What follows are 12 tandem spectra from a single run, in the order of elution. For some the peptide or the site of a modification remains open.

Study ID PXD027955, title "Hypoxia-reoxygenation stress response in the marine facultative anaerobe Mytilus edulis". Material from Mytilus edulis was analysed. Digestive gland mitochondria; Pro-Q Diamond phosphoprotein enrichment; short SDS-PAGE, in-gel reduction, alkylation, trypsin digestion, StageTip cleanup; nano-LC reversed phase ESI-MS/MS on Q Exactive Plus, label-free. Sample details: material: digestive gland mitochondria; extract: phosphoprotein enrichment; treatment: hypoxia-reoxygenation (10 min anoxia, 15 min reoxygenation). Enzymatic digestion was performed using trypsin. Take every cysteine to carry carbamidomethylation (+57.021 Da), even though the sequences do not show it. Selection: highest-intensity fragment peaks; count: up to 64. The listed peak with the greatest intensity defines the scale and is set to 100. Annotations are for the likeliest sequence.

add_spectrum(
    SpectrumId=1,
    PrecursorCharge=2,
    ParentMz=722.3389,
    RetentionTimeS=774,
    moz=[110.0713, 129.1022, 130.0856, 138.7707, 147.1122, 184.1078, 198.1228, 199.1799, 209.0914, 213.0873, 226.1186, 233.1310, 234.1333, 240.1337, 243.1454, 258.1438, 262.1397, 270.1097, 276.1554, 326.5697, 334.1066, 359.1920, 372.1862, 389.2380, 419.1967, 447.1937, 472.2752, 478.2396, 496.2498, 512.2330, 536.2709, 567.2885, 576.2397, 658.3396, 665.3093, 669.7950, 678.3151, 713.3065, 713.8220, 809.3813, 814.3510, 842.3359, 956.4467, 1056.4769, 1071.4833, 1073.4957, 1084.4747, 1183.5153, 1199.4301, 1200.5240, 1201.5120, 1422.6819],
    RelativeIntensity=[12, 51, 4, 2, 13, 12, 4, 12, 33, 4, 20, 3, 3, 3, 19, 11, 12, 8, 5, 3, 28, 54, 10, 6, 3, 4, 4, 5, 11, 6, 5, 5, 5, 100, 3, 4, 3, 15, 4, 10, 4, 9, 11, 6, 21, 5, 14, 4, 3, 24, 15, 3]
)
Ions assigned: {"359.1920": "y3", "129.1022": "y1-H2O", "1200.5240": "y10", "1071.4833": "y9", "226.1186": "b2-NH3", "243.1454": "b2", "1084.4747": "b9", "147.1122": "y1", "110.0713": "immonium H", "262.1397": "y2", "496.2498": "y4", "956.4467": "y8", "372.1862": "b3", "809.3813": "y7", "1056.4769": "a9", "567.2885": "y5", "478.2396": "y4-H2O", "130.0856": "y1-NH3", "678.3151": "y6-NH3"}
Proposed peptide: NKEDFNQAHPDK with an M+1 precursor, confident
Formula: C61H91N19O22 | Matched intensity: 48% | From protein: LMAN1 (MEDL_54043, A0A8S3U7N4) | Neutral mass: 1442.663 Da (M+1 peak)

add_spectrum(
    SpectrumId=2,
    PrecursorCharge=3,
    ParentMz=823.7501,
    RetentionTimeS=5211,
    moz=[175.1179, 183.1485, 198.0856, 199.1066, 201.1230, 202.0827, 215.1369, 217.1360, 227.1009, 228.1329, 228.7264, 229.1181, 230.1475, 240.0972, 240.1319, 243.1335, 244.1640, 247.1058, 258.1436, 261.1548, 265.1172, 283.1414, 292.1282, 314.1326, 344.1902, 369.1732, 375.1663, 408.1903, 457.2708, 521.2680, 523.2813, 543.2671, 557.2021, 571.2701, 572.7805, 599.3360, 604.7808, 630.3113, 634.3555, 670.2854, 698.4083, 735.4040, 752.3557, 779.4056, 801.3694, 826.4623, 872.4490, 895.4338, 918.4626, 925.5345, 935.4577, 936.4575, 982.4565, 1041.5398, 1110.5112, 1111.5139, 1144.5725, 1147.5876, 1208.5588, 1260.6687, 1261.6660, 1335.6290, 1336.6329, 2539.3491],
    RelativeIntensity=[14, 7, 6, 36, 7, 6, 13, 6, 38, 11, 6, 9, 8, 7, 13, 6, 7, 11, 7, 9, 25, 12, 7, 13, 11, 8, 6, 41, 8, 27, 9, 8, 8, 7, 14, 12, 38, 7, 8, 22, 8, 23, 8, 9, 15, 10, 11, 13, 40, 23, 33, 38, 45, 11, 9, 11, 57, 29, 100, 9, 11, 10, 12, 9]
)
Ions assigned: {"1208.5588": "y10", "982.4565": "y8", "408.1903": "y3", "918.4626": "y8-CH4SO", "227.1009": "internal PE", "604.7808": "y10++", "199.1066": "internal PE-CO", "935.4577": "y16++", "1147.5876": "b10", "521.2680": "y4", "265.1172": "internal YT", "735.4040": "y6", "572.7805": "y10-CH4SO++", "240.1319": "internal EK-H2O", "314.1326": "internal PES", "215.1369": "a2", "895.4338": "y7", "599.3360": "b5", "1111.5139": "y9", "228.1329": "internal VQ", "247.1058": "internal YT-H2O", "1261.6660": "b11 isotope", "344.1902": "y3-CH4SO", "826.4623": "b7", "1260.6687": "b11", "261.1548": "y2", "229.1181": "internal VE", "634.3555": "y5", "230.1475": "internal EK-CO", "698.4083": "b6", "258.1436": "internal EK", "201.1230": "internal VE-CO", "292.1282": "internal QY", "375.1663": "internal CTL", "243.1335": "b2"}
Proposed peptide: IEKVEVQYTGLPESCTLIM[+15.9949]NK with an M+1 precursor, confident
Formula: C107H178N26O36S2 | Matched intensity: 66% | Neutral mass: 2468.228 Da (M+1 peak)

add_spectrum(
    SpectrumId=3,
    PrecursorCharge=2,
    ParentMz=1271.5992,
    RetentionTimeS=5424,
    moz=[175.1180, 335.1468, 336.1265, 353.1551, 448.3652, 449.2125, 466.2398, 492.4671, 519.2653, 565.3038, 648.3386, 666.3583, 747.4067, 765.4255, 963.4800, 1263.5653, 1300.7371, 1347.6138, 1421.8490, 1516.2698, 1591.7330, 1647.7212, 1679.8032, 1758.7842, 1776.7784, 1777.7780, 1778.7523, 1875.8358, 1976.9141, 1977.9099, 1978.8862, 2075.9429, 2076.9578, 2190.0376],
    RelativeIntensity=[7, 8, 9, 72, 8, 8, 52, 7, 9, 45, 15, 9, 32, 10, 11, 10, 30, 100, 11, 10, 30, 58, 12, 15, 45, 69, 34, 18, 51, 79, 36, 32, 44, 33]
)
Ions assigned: {"1347.6138": "y12", "1977.9099": "y18 isotope", "353.1551": "b3", "1777.7780": "y16 isotope", "1647.7212": "y15", "466.2398": "b4", "1976.9141": "y18", "1776.7784": "y16", "565.3038": "b5", "2076.9578": "y19 isotope", "747.4067": "b7-H2O", "2075.9429": "y19", "1875.8358": "y17", "1758.7842": "y16-H2O", "648.3386": "b6-H2O", "765.4255": "b7", "666.3583": "b6", "519.2653": "y4", "336.1265": "b3-NH3", "335.1468": "b3-H2O", "449.2125": "b4-NH3", "175.1180": "y1"}
Proposed peptide: TNHLVTVEGGWPQCGIGSEICAR with an M+1 precursor, fairly confident
Formula: C107H169N33O35S2 | Matched intensity: 77% | Neutral mass: 2541.184 Da (M+1 peak)

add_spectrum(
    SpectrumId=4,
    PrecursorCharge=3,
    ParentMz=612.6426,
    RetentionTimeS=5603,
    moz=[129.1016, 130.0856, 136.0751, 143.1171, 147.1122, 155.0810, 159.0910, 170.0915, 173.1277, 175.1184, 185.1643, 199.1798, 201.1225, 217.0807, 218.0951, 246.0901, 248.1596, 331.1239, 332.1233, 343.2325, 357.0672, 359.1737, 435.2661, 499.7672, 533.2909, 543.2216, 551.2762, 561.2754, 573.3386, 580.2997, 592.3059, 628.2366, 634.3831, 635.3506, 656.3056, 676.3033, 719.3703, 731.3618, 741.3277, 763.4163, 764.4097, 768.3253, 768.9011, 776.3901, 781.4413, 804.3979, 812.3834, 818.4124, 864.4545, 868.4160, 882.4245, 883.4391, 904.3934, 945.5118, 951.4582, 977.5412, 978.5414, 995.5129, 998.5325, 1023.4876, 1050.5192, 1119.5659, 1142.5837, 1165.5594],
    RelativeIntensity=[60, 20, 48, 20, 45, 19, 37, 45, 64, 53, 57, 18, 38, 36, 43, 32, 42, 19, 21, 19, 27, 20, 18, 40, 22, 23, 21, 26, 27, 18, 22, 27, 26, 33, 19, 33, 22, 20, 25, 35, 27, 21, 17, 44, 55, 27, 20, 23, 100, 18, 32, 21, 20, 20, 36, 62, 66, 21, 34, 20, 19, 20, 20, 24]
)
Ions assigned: {"129.1016": "y1-H2O", "185.1643": "a2", "136.0751": "immonium Y", "147.1122": "y1", "248.1596": "y2", "159.0910": "immonium W", "676.3033": "b6-NH3", "882.4245": "y7", "561.2754": "internal HFLY", "719.3703": "y6", "533.2909": "y5", "995.5129": "y8", "130.0856": "y1-NH3", "1142.5837": "y9", "868.4160": "y14++"}
Proposed peptide: VINNDHFLYWGEVTK with an M+1 precursor, fairly confident
Formula: C86H123N21O24 | Matched intensity: 25% | Neutral mass: 1834.906 Da (M+1 peak)

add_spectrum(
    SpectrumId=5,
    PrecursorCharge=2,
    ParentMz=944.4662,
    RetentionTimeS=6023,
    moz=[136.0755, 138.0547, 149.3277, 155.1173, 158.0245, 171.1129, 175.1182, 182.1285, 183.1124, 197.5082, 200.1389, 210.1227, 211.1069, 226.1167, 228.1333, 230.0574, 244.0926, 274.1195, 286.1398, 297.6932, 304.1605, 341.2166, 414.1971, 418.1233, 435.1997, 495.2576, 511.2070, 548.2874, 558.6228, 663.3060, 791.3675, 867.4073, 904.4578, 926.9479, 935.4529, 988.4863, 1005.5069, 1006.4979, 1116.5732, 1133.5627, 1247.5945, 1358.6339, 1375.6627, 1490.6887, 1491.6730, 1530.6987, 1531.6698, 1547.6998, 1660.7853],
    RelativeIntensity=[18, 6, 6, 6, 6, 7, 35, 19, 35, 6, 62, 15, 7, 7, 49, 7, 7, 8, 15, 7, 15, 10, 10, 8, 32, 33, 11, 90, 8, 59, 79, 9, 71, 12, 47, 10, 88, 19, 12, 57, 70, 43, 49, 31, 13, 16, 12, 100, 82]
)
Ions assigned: {"1547.6998": "y13", "548.2874": "y4", "1005.5069": "y8", "1660.7853": "y14", "791.3675": "y6", "904.4578": "y7", "1247.5945": "y10", "200.1389": "a2", "663.3060": "y5", "1133.5627": "y9", "228.1333": "b2", "1375.6627": "y11", "935.4529": "parent-H2O++", "1358.6339": "y11-NH3", "175.1182": "y1", "495.2576": "b5-H2O", "435.1997": "y3", "1490.6887": "y12", "1530.6987": "y13-NH3", "210.1227": "b2-H2O", "286.1398": "internal IGD", "304.1605": "y2", "988.4863": "y8-NH3", "341.2166": "b3", "414.1971": "internal IGDQ", "171.1129": "internal IG", "211.1069": "b2-NH3", "244.0926": "internal DQ"}
Proposed peptide: QVIGDQNQTIQDLMER, leaning
Neutral mass: 1886.918 Da

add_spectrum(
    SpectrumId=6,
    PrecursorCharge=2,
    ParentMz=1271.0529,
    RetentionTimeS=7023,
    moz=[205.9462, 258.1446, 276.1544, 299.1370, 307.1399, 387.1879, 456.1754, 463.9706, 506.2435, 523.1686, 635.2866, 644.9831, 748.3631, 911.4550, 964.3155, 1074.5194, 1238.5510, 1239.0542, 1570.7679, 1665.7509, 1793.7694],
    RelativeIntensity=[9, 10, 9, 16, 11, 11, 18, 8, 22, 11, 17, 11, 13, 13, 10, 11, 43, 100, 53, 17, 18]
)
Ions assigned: {"1239.0542": "parent-CH4SO++ isotope", "1238.5510": "parent-CH4SO++", "506.2435": "y4", "1793.7694": "y14", "635.2866": "y5", "748.3631": "y6", "387.1879": "y3-H2O", "258.1446": "y2-H2O", "276.1544": "y2"}
Proposed peptide: M[+15.9949]EEDLLEGYDRDYFLETEEK with an M+1 precursor, fairly confident
Formula: C110H162N24O43S | Matched intensity: 56% | From protein: Transmembrane protein 143 (MEDL_32206, A0A8S3SL11) | Neutral mass: 2540.091 Da (M+1 peak)

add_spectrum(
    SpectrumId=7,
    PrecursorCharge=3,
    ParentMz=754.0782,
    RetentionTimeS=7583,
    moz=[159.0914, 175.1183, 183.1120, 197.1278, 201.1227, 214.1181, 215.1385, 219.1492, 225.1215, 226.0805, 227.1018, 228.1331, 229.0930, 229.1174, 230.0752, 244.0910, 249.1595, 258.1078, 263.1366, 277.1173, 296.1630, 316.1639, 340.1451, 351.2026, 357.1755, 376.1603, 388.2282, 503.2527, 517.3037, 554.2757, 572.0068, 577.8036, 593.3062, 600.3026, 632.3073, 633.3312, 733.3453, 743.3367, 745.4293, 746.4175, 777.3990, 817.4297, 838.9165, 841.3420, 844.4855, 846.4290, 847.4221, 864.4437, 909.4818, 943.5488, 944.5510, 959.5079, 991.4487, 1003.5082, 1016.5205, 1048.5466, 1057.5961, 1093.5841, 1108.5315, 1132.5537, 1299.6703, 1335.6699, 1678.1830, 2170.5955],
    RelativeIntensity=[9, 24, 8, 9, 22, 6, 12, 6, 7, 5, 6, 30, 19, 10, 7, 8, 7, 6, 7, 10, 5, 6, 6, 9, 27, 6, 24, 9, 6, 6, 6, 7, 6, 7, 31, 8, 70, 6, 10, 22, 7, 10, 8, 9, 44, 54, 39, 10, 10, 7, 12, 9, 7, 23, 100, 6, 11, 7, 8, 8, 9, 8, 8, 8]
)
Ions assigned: {"1016.5205": "y9", "733.3453": "y6", "846.4290": "y7", "844.4855": "b8", "632.3073": "y5", "357.1755": "internal GALD", "175.1183": "y1", "388.2282": "y3", "201.1227": "internal LD-CO", "229.0930": "internal NN", "944.5510": "b9 isotope", "215.1385": "internal LT", "1057.5961": "b10", "229.1174": "internal LD", "745.4293": "b7", "1299.6703": "b13", "959.5079": "y8", "503.2527": "y4", "197.1278": "internal LT-H2O", "943.5488": "b9", "230.0752": "internal DN", "577.8036": "b11-NH3++", "316.1639": "b3-NH3", "517.3037": "b5", "214.1181": "internal VN"}
Proposed peptide: KFGALDIVVNNAGLLTEDNVR with an M+2 precursor, confident
Formula: C99H164N28O32 | Matched intensity: 59% | From protein: 15-hydroxyprostaglandin dehydrogenase [NAD(+)] (MEDL_37075, A0A8S3SW44) | Neutral mass: 2259.213 Da (M+2 peak)

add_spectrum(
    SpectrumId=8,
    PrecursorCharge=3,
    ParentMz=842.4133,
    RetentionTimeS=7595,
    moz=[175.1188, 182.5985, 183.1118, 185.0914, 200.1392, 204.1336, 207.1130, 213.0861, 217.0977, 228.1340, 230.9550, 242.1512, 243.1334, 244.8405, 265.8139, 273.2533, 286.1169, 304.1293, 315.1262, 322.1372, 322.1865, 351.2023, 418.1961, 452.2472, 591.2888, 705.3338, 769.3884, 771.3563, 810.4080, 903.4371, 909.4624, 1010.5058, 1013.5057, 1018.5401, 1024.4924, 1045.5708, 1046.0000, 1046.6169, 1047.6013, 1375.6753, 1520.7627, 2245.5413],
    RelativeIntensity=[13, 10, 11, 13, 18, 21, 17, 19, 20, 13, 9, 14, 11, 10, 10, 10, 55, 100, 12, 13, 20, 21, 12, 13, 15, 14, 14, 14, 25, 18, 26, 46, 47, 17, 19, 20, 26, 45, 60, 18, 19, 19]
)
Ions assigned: {"304.1293": "b3-H2O", "1010.5058": "y10", "909.4624": "y9", "351.2023": "y3", "204.1336": "y2", "217.0977": "b2-H2O", "1375.6753": "y13", "207.1130": "a2", "322.1372": "b3", "452.2472": "y4"}
Proposed peptide: FSSIPDM[+15.9949]LELDHLTVSGDVTFGK with an M+1 precursor, fairly confident
Formula: C112H174N26O38S | Matched intensity: 32% | From protein: UTP--glucose-1-phosphate uridylyltransferase (MEDL_63916, A0A8S3VF90) | Neutral mass: 2524.218 Da (M+1 peak)

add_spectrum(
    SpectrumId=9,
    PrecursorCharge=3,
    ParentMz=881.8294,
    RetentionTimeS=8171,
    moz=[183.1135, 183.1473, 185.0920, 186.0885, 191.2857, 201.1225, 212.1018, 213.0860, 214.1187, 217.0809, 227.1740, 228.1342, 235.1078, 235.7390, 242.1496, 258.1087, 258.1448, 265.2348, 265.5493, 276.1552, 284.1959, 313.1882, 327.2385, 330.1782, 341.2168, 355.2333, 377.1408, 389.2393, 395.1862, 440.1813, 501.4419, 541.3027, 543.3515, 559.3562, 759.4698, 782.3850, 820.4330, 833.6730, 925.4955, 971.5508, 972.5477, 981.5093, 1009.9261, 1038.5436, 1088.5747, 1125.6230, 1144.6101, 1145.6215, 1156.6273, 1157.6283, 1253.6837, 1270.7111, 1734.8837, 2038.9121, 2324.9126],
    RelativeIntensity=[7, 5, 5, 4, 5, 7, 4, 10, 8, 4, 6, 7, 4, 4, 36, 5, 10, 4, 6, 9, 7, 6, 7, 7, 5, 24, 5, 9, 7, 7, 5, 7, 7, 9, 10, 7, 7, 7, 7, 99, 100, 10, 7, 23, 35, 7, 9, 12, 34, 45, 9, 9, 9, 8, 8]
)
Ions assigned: {"242.1496": "b3", "355.2333": "b4", "1038.5436": "y17++", "981.5093": "y16++", "258.1448": "y2-H2O", "1734.8837": "y14", "1144.6101": "y19++", "389.2393": "y3", "276.1552": "y2", "327.2385": "a4"}
Proposed peptide: AGIILVNINPLYRPDELQYALEK with an M+1 precursor, fairly confident
Formula: C122H196N30O35 | Matched intensity: 20% | Neutral mass: 2642.466 Da (M+1 peak)

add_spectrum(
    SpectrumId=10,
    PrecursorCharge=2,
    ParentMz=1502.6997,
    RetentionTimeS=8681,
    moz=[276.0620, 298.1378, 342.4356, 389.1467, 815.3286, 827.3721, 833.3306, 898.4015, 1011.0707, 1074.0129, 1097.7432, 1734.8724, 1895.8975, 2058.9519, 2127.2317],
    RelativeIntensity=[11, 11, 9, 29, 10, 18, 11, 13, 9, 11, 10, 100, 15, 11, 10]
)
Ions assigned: {"1734.8724": "y16", "389.1467": "b3", "827.3721": "y7", "898.4015": "y8", "276.0620": "b2", "833.3306": "b7", "815.3286": "b7-H2O"}
Proposed peptide: DCILSDEIYCPPETSVLLASYACQAK with an M+1 precursor, tentative
Neutral mass: 3003.385 Da (M+1 peak)

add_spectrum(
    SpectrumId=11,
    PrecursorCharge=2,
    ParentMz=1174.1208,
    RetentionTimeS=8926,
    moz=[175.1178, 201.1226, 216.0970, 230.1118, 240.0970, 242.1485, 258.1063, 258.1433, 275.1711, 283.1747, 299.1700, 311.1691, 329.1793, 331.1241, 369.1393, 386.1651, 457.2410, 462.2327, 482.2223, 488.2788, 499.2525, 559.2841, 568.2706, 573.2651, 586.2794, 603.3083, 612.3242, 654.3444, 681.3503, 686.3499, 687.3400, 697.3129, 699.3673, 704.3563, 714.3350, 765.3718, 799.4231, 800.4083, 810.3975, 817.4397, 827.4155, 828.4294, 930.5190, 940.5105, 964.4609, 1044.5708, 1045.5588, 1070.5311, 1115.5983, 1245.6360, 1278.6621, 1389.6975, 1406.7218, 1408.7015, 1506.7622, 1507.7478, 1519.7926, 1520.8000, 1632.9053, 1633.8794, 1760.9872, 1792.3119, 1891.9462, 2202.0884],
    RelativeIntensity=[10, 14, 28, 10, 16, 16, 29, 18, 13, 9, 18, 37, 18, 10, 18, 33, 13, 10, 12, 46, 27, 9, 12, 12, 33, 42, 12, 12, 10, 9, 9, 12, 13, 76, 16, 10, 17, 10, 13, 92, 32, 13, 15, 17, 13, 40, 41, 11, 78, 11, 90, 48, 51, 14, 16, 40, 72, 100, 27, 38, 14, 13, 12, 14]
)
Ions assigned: {"1520.8000": "y13 isotope", "817.4397": "y7", "1278.6621": "y11", "1115.5983": "y10", "704.3563": "y6", "1519.7926": "y13", "1406.7218": "y12", "1389.6975": "y12-NH3", "488.2788": "y4", "603.3083": "y5", "1044.5708": "y9", "311.1691": "b4-H2O", "586.2794": "b6", "386.1651": "internal QEQ", "827.4155": "b8", "258.1063": "internal QE", "216.0970": "b3", "499.2525": "internal IQEQ", "1632.9053": "y14", "258.1433": "y2-NH3", "329.1793": "b4", "299.1700": "internal ANI", "799.4231": "y7-H2O", "940.5105": "b9", "714.3350": "b7", "240.0970": "internal QE-H2O", "242.1485": "internal IQ", "930.5190": "y8", "201.1226": "internal SI", "810.3975": "b8-NH3", "275.1711": "y2", "457.2410": "b5", "568.2706": "b6-H2O", "697.3129": "b7-NH3", "800.4083": "y7-NH3", "230.1118": "internal QE-CO", "462.2327": "internal YANI", "331.1241": "internal TDN", "686.3499": "y6-H2O", "687.3400": "y6-NH3"}
Proposed peptide: GASIQEQILQYANILTDNVQK with an M+1 precursor, confident
Formula: C102H168N28O35 | Matched intensity: 77% | From protein: Signal recognition particle receptor subunit beta (MEDL_28943, A0A8S3S250) | Neutral mass: 2346.227 Da (M+1 peak)

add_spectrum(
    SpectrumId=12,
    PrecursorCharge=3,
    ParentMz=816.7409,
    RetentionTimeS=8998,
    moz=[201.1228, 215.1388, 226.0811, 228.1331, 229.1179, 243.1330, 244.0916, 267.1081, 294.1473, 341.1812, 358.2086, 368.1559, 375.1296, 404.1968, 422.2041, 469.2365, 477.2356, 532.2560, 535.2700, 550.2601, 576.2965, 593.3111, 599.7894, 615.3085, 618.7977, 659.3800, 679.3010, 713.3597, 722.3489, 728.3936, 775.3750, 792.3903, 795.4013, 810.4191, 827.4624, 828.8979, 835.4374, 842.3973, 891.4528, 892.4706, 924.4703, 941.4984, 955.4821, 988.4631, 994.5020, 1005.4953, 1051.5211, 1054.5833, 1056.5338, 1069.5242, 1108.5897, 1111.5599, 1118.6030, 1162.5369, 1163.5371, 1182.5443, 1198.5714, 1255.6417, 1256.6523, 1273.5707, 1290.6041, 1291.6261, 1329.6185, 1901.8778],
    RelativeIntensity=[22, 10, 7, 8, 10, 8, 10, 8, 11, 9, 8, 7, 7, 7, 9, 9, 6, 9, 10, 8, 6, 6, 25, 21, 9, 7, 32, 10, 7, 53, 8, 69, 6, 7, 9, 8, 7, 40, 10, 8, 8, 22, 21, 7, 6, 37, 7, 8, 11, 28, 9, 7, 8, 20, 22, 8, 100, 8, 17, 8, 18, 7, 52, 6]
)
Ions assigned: {"1198.5714": "b10", "792.3903": "y6", "728.3936": "y6-CH4SO", "1329.6185": "b11", "842.3973": "b7", "1005.4953": "y8", "679.3010": "y5", "1069.5242": "b9", "599.7894": "b10++", "941.4984": "y8-CH4SO", "955.4821": "b8", "615.3085": "y5-CH4SO", "294.1473": "y2", "244.0916": "internal NE", "215.1388": "internal EL-CO", "713.3597": "b6", "535.2700": "b9++", "891.4528": "y7", "422.2041": "y3", "469.2365": "b8-H2O++", "827.4624": "y7-CH4SO", "532.2560": "y4-H2O", "358.2086": "y3-CH4SO", "267.1081": "internal HE", "243.1330": "internal EL", "1054.5833": "y9-CH4SO", "550.2601": "y4", "775.3750": "y6-NH3", "228.1331": "internal IN", "1118.6030": "y9", "988.4631": "y8-NH3", "1051.5211": "b9-H2O", "226.0811": "internal NE-H2O", "404.1968": "y3-H2O", "375.1296": "internal NEM", "576.2965": "b5", "477.2356": "b4"}
Proposed peptide: FSELVHEINEMINVLEQQM[+15.9949]K with an M+1 precursor, confident
Formula: C106H171N27O35S2 | Matched intensity: 73% | Neutral mass: 2447.201 Da (M+1 peak)